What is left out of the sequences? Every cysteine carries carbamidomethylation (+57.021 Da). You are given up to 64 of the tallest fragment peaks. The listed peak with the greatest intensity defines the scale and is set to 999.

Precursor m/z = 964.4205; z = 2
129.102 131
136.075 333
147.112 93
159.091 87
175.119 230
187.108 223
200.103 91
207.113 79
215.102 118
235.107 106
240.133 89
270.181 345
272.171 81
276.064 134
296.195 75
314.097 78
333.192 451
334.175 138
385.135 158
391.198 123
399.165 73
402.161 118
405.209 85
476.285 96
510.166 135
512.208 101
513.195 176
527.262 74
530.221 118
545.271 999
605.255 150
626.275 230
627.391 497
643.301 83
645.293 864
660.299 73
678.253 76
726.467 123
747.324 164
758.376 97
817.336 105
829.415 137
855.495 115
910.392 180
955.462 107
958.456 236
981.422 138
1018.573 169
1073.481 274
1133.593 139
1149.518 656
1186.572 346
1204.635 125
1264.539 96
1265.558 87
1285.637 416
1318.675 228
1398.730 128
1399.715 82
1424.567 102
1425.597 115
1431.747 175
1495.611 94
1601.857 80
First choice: VGIYACDPAAYSDPDWK, 90%
Modifications: only the fixed ones | Elemental formula: C87H122N20O28S | Explained intensity: 40% | Bonds covered: 12 of 16 | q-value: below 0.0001 | Neutral mass: 1926.826 Da | Order taken from the database: V1-I3, P8-A9, P14-D15
Fragment annotation: y4 (545.271); y10 (1149.518); y2 (333.192); b3 (270.181); imm. Y (136.075); y7 (910.392); y6 (747.324); int(PAAYSD) (605.255); y8 (981.422); int(GIY) (334.175); int(YACD) (510.166); a2 (129.102); y12 (1424.567); y11 (1264.539); y13 (1495.611); y1 (147.112); int(PAA) (240.133); imm. W (159.091); int(GIYA) (405.209); y4-H2O (527.262); int(PDW) (399.165); y5 (660.299)
Likely also present: QSDAQIVIDEALPGSNDR, 2+, precursor 964.47. Ions: y1 (175.119); b4 (402.161); b5 (530.221); b6 (643.301); y6 (645.293); y7 (758.376); y8 (829.415); y9 (958.456); y10 (1073.481); y11 (1186.572); y12 (1285.637)

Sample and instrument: The sample was prepared from Dreissena rostriformis bugensis. The sample: material: digestive gland. Enzymatic digestion was performed using trypsin. Note that the instrument was Q Exactive HF-X.